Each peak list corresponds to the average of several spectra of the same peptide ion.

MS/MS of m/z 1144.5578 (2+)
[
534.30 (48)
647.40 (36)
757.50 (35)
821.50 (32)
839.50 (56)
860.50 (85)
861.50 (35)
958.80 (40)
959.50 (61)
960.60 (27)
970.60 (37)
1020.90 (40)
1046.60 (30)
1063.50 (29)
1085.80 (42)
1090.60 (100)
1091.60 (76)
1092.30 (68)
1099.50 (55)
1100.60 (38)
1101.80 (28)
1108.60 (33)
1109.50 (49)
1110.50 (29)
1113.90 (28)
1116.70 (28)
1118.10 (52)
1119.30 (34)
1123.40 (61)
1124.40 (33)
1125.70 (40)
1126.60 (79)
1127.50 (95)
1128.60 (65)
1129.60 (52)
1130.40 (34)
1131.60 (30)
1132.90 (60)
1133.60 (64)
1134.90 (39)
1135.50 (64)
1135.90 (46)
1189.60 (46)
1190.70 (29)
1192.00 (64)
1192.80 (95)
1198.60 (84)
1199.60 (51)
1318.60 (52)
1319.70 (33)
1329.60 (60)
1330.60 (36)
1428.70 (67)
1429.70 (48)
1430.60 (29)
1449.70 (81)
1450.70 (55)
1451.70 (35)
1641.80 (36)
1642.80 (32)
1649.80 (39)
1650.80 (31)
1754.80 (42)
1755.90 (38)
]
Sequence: ALGMHETVMEVMVNVLGGGESK
Match confidence: 99%
Modifications: none
Elemental formula: C96H162N26O32S3
Theoretical neutral mass: 2287.1011 Da
Order not shown by the fragments: A1-E6, T7-V8, N14-V15, G17-K22
Labelled peaks:
y6 534.30
y7 647.40
b8-H2O or b15++ 821.50
b8 839.50
y9 860.50
y9 isotope 861.50
y10 959.50
y10 isotope 960.60
b9 970.60
y11 1090.60
y11 isotope 1091.60
b10 1099.50
b10 isotope 1100.60
parent-H2O++ 1135.50
y12 1189.60
y12 isotope 1190.70
b11 1198.60
b11 isotope 1199.60
y13 1318.60
y13 isotope 1319.70
b12 1329.60
b12 isotope 1330.60
b13 1428.70
b13 isotope 1429.70
y14 1449.70
y14 isotope 1450.70
b15 1641.80
b15 isotope 1642.80
y16 1649.80
y16 isotope 1650.80
b16 1754.80
b16 isotope 1755.90

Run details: Sampled organism(s): Rattus norvegicus. Fragment ions were generated by CID. Fragments were measured at unit resolution, so match them within 0.5 m/z.